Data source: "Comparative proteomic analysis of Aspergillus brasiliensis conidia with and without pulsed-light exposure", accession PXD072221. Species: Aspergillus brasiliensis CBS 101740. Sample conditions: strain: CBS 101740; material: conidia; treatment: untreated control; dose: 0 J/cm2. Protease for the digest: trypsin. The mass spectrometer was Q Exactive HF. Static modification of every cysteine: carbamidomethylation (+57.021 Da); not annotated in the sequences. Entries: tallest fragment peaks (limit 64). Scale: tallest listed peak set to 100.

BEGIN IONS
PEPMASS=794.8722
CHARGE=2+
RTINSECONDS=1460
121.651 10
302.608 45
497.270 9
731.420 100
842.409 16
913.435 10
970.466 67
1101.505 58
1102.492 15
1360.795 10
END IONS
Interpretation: ASDTLMGATSQDVHR, 90%
Monoisotopic mass: 1587.7311 Da; Precursor mass error: -0.8 ppm; Bond coverage: 4 of 14; From protein: Uncharacterized protein (ASPBRDRAFT_452865, A0A1L9US92); Organism: Aspergillus brasiliensis; Order not fixed by the main ion series: A1-L5, T9-R15
Assignments: y7 842.409, y8 +A 913.435, y9 +G 970.466, y10 +M 1101.505